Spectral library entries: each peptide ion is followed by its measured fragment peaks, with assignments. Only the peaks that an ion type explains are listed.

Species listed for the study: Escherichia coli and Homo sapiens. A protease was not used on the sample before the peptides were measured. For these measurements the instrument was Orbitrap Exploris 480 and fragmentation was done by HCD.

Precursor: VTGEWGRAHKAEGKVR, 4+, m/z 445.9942
110.072 27 H immonium
131.082 29 internal TG-CO
141.066 23 internal TG-H2O
159.077 125 internal TG
159.092 87 W immonium
173.128 277 a(2)
175.119 74 y(1)
187.071 44 internal GE
201.123 136 b(2)
288.119 46 internal TGE
394.242 123 y(7)++
459.305 129 y(4)
465.598 137 y(12)+++
503.261 29 b(14)+++
508.611 48 y(13)+++
527.618 674 y(14)+++
561.301 999 y(15)+++
588.346 199 y(5)
596.341 33 y(11)-NH3++
604.853 178 y(11)++
659.383 439 y(6)
689.382 41 y(12)-NH3++
689.885 42 y(12)-NH3++ M+1
697.893 322 y(12)++
762.411 122 y(13)++
787.479 105 y(7)
790.923 105 y(14)++
How sure: 99%

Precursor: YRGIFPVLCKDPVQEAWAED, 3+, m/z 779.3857
120.081 652 F immonium
134.045 108 y(1)
136.076 999 Y immonium
143.118 91 internal GI-CO
159.092 861 W immonium
169.134 191 internal PV-CO
171.113 111 internal GI
173.092 232 internal EA-CO
197.129 150 internal PV
201.088 315 internal EA
245.077 429 y(2)-H2O
263.087 89 y(2)
325.186 87 internal PVQ
367.702 104 b(6)++
637.347 321 b(5)
646.849 104 b(11)++
744.909 131 b(13)++
833.468 270 b(7)
873.467 131 b(15)++
900.474 123 b(16)-NH3++
908.977 302 b(16)++
946.556 198 b(8)
1049.564 124 b(9)
1292.689 104 b(11)
How sure: 99%